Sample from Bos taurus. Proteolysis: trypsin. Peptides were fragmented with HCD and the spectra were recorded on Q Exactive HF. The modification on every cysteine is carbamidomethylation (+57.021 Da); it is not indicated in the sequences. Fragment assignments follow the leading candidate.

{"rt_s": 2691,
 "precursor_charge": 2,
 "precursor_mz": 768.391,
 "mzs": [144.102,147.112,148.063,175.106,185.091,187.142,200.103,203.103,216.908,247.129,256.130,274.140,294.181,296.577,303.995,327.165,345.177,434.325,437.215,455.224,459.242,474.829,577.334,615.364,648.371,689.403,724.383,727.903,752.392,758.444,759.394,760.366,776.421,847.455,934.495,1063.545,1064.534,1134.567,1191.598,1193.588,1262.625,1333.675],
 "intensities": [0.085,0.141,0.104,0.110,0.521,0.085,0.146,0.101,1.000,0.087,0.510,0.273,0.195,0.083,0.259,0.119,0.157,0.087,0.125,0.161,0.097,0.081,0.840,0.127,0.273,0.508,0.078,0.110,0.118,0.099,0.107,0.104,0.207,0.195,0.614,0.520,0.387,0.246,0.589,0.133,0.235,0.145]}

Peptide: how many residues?
16 residues in total.

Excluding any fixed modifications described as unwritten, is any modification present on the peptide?
No, there is none to report.

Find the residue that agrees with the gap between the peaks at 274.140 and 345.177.
The match is alanine (A): gap 71.037, residue mass 71.037.

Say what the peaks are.
y(1) 147.112, a(2) 175.106, b(2)-H2O 185.091, internal AQ 200.103, b(2) 203.103, b(3)-H2O 256.130, b(3) 274.140, y(2) 294.181, b(4)-H2O 327.165, b(4) 345.177, b(6)-H2O 455.224, y(9)-NH3^2+ 459.242, y(5) 577.334, y(6) 648.371, y(7) 776.421, y(9) 934.495, y(10) 1063.545, y(11) 1134.567, y(12) 1191.598, y(13) 1262.625, y(14) 1333.675

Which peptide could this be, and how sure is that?
TTAAGAESAQAPSVFK 99%

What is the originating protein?
Microtubule-associated protein (MAP2, F1MEW3), residues 1681 to 1696 (shared; other genes: 1).

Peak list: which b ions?
b2, b3 and b4.

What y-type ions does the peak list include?
y1, y2, y5, y6, y7, y9, y10, y11, y12, y13 and y14.

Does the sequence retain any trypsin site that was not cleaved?
None were missed.